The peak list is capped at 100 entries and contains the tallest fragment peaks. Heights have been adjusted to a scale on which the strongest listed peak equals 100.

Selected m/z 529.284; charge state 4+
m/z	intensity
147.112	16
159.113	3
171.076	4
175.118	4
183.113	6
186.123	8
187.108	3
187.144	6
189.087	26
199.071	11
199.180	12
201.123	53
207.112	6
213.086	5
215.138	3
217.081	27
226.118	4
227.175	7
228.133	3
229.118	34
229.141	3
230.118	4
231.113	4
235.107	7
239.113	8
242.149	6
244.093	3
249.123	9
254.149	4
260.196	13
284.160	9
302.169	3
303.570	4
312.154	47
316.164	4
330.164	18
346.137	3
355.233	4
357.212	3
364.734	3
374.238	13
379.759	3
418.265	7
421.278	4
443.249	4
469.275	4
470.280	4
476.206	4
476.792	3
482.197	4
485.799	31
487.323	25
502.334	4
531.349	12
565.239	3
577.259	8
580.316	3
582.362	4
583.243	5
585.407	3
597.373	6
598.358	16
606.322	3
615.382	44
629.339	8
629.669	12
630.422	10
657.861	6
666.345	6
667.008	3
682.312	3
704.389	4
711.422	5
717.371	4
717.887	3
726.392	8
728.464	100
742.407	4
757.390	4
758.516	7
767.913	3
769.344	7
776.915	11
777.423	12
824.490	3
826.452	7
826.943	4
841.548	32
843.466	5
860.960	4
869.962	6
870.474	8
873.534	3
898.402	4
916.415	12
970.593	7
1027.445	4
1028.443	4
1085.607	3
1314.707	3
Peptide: VEFSVTHTQDPDKVISALK - very strong
Chemical formula: C94H152N24O31 | Organism: Bos taurus | Residues whose order the peaks leave open: V1-E2, T8-Q9, S16-A17
Peak labels: 147.112 y1 | 201.123 a2 | 229.118 b2 | 260.196 y2 | 379.759 y7 2+ | 418.265 y4 | 476.792 y9-H2O 2+ | 482.197 internal-HTQD | 485.799 y9 2+ | 531.349 y5 | 580.316 y16 3+ | 629.339 y17 3+ | 629.669 y17 3+ iso1 | 630.422 y6 | 657.861 y12 2+ | 717.887 y13-NH3 2+ | 726.392 y13 2+ | 758.516 y7 | 767.913 y14-H2O 2+ | 776.915 y14 2+ | 777.423 y14 2+ iso1 | 826.452 y15 2+ | 860.960 y16-H2O 2+ | 869.962 y16 2+ | 873.534 y8 | 970.593 y9 | 1085.607 y10 | 1314.707 y12

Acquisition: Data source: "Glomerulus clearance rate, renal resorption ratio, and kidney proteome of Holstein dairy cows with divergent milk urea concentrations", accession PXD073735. Origin (species): Bos taurus. The sample: strain: German Holstein; material: kidney cortex and medulla; medium: total mixed ration, 15% crude protein. The protein sample was treated with trypsin for digestion. Spectra from Q Exactive HF.